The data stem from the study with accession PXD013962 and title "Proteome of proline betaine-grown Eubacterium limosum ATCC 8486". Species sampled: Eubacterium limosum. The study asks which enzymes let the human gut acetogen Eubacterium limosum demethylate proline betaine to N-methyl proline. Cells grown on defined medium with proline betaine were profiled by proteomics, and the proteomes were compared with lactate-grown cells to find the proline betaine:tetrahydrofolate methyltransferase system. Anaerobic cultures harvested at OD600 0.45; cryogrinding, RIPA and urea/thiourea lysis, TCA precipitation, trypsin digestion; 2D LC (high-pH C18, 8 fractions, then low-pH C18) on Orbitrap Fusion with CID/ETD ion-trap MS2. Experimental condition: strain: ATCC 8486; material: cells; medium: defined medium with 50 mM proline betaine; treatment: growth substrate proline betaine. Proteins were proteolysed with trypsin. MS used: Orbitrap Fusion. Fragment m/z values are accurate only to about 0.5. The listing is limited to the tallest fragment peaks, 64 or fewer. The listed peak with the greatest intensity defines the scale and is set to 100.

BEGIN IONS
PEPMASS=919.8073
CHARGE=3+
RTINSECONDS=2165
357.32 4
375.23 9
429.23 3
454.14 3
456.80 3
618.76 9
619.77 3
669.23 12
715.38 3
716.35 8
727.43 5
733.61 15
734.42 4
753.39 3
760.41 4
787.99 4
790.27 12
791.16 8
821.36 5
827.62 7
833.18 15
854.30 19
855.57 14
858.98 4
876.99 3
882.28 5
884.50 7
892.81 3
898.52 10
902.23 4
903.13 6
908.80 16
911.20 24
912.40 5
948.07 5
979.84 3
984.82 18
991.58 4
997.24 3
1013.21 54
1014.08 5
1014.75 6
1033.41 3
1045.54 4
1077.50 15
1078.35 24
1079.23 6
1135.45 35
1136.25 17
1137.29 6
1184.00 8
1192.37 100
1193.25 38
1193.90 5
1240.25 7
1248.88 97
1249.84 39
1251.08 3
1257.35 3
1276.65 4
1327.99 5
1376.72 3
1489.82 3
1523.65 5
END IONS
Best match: NFLNDEGFLEIETPILGKPTPEGAR
Conf.: 99%
Mods: none | Theoretical neutral mass: 2756.4021 Da | Mass error: -0.7 ppm | Share of listed intensity explained: 60% | Protein match: Aspartate--tRNA ligase (aspS, A0AAC9QTV8) | Measured neutral mass: 2756.400 Da
Annotated peaks:
357.32,b_3-H2O
375.23,b_3
456.80,y_9 2+
618.76,y_12 2+
669.23,y_13 2+
715.38,b_6-H2O
716.35,b_6-NH3
727.43,y_7
733.61,y_14 2+
790.27,y_15 2+ or b_7
833.18,y_23 3+
854.30,y_16 2+
855.57,y_8
911.20,y_17 2+
984.82,y_18 2+
1013.21,y_19 2+
1077.50,y_20 2+
1135.45,y_21 2+
1192.37,y_22 2+
1248.88,y_23 2+